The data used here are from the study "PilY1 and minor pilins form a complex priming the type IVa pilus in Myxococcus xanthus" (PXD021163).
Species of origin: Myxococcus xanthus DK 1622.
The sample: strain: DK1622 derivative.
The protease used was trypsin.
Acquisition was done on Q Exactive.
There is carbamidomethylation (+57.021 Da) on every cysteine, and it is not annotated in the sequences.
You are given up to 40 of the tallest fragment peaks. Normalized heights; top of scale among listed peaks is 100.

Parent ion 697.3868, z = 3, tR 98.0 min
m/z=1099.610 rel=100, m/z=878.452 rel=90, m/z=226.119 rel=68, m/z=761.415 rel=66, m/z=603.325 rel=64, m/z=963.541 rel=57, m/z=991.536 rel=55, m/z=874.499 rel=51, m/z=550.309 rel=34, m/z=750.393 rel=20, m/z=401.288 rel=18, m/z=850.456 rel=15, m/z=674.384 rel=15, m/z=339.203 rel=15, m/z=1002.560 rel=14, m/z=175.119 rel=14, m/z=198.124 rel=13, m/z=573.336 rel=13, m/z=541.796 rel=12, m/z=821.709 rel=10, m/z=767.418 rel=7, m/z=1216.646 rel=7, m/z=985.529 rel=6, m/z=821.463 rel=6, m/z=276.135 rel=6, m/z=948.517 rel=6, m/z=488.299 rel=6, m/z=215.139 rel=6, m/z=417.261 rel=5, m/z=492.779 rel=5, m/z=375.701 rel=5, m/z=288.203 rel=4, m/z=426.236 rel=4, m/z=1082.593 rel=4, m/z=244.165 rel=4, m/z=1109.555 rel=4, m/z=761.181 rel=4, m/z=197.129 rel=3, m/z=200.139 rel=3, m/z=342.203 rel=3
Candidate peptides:
1) RLFADFQIPQISTGDILR	99%
PTMs: none; Precursor mass error: +3.1 ppm; Share of listed intensity explained: 94%; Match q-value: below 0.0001; Protein: Adenylate kinase (adk, Q1D754); Position in protein: 19-36; Organism: Myxococcus xanthus; Neutral mass: 2089.139 Da; Order not shown by the fragments: R1-F3, G14-D15
Peak assignments: y1 at 175.119 | internal PQ-CO at 198.124 | internal PQ at 226.119 | internal FQ at 276.135 | y2 at 288.203 | internal QIP at 339.203 | internal DIL at 342.203 | b6++ at 375.701 | y3 at 401.288 | b3 at 417.261 | internal PQIS at 426.236 | b4 at 488.299 | y9-H2O++ at 492.779 | y10-NH3++ at 541.796 | y10++ at 550.309 | y5 at 573.336 | b5 at 603.325 | y6 at 674.384 | b6 at 750.393 | y7 at 761.415 | a7 at 850.456 | y8 at 874.499 | b7 at 878.452 | a8 at 963.541 | y9-NH3 at 985.529 | b8 at 991.536 | y9 at 1002.560 | y10-NH3 at 1082.593 | y10 at 1099.610 | b10 at 1216.646